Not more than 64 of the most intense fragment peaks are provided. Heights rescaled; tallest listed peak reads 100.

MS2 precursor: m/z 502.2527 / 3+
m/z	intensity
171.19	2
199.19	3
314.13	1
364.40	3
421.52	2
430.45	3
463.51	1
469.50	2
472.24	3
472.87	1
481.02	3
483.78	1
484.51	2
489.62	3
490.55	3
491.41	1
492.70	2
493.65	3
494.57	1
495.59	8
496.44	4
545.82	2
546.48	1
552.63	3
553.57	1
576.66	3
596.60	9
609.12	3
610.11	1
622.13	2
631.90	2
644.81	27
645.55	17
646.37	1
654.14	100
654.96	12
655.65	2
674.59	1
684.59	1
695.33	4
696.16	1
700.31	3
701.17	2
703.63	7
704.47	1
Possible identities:
* VVDTM(ox)TDTPRPTR | 0.99
Modifications: oxidation on M5; Chemical formula: C61H105N19O23S; Monoisotopic mass: 1503.7351 Da; Explained intensity: 59%; Cleavages seen: 5 of 12; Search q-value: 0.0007; Precursor neutral mass: 1503.736 Da; Residues the ladder does not order: T6-R13
Peak annotations:
472.24,y8++
545.82,y9++
596.60,y10++
654.14,y11++
703.63,y12++
199.19,b2
644.81,y11-H2O++
171.19,a2

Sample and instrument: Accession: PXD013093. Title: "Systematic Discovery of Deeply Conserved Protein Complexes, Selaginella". organism=Selaginella moellendorffii. Recorded for this sample: run type: fraction series; material: green tissue; extract: native protein extract, size exclusion chromatography; fraction: SEC fraction 05. The protease used was trypsin. The spectra were recorded on Orbitrap Fusion Lumos. Fragment m/z values are accurate only to about 0.5.